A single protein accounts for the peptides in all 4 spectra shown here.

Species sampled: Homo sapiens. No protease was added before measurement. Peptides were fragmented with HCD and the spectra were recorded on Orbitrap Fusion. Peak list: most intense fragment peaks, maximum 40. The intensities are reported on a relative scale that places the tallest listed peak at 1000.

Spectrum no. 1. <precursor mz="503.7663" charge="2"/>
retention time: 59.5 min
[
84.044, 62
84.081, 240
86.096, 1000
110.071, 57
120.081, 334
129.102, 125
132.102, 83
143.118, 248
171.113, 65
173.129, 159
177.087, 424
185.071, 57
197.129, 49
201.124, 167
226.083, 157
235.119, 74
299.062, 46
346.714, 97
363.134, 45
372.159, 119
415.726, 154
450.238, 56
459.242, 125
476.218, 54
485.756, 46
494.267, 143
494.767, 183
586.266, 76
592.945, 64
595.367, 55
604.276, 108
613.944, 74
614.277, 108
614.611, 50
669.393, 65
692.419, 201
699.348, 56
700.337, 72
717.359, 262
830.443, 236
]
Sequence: QIM[Oxidation]SQILSA 0.99
Fragment assignments: {"86.10": "immonium L/I", "177.09": "y2", "717.36": "b6", "830.44": "b7", "201.12": "internal-LS", "173.13": "internal-LS-CO", "372.16": "b3-NH3", "604.28": "b5", "586.27": "b5-H2O", "700.34": "b6-NH3", "84.04": "immonium Q-NH3", "699.35": "b6-H2O", "476.22": "b4", "363.13": "internal-M[Oxidation]SQ"}

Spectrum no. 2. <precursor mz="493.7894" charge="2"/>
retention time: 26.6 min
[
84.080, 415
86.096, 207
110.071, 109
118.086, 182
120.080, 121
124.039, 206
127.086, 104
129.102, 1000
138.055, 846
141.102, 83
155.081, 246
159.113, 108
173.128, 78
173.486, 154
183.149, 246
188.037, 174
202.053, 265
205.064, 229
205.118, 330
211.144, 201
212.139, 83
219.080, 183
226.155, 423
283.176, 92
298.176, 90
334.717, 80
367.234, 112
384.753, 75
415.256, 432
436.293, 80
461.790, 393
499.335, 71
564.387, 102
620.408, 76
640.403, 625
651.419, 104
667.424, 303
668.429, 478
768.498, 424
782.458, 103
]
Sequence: AM[Oxidation]KPKPLSV 0.99
Fragment assignments: {"640.40": "y6", "415.26": "y4", "768.50": "y7", "84.08": "immonium K-NH3", "461.79": "precursor-CH4SO 2+", "205.12": "y2", "155.08": "b2-CH4SO", "86.10": "immonium L/I", "219.08": "b2", "118.09": "y1", "782.46": "b7", "283.18": "b3-CH4SO", "298.18": "internal-PLS", "436.29": "internal-PKPL", "384.75": "y7 2+"}

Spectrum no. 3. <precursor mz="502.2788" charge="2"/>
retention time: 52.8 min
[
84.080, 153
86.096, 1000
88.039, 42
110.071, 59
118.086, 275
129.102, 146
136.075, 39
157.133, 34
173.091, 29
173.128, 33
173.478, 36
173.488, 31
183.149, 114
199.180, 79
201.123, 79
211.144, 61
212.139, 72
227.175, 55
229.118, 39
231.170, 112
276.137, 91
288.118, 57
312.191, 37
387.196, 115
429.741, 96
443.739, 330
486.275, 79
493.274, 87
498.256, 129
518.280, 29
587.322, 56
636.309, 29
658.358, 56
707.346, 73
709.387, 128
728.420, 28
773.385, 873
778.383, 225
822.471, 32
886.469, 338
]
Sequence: KM[Oxidation]PITADLV 0.99
Fragment assignments: {"86.10": "immonium L/I", "773.39": "b7", "886.47": "b8", "443.74": "b8 2+", "118.09": "y1", "84.08": "immonium K-NH3", "498.26": "internal-PITAD", "709.39": "b7-CH4SO", "387.20": "b7 2+", "183.15": "internal-PI-CO", "231.17": "y2", "276.14": "b2", "493.27": "precursor-H2O 2+", "486.28": "b4", "201.12": "internal-DL-CO", "212.14": "b2-CH4SO", "211.14": "internal-PI", "288.12": "internal-TAD", "587.32": "b5", "658.36": "b6", "88.04": "immonium D", "229.12": "internal-DL", "312.19": "internal-PIT", "822.47": "b8-CH4SO", "518.28": "y5", "173.09": "internal-TA", "728.42": "y7"}

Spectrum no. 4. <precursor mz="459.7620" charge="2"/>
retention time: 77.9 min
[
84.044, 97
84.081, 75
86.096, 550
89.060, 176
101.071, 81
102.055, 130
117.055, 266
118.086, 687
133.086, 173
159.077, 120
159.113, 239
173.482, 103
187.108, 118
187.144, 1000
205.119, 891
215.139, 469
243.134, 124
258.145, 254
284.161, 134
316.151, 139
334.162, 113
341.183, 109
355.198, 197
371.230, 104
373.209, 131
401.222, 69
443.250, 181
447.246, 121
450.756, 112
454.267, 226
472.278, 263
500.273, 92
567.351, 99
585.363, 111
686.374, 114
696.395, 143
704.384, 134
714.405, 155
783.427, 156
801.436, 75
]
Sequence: TISAVIESV 0.99
Fragment assignments: {"187.14": "a2", "205.12": "y2", "118.09": "y1", "86.10": "immonium L/I", "215.14": "b2", "472.28": "b5", "258.15": "internal-SAV", "454.27": "b5-H2O", "355.20": "b4-H2O", "783.43": "b8-H2O", "714.41": "b7", "696.40": "b7-H2O", "316.15": "y3-H2O", "704.38": "y7", "284.16": "b3-H2O", "373.21": "b4", "102.06": "immonium E", "243.13": "internal-IE", "447.25": "y4", "159.08": "internal-SA", "187.11": "y2-H2O", "686.37": "y7-H2O", "334.16": "y3", "450.76": "precursor-H2O 2+", "585.36": "b6", "371.23": "internal-ISAV", "567.35": "b6-H2O", "84.04": "immonium E-H2O", "801.44": "b8"}

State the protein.
Dual E2 ubiquitin-conjugating enzyme/E3 ubiquitin-protein ligase BIRC6 (BIRC6, Q9NR09).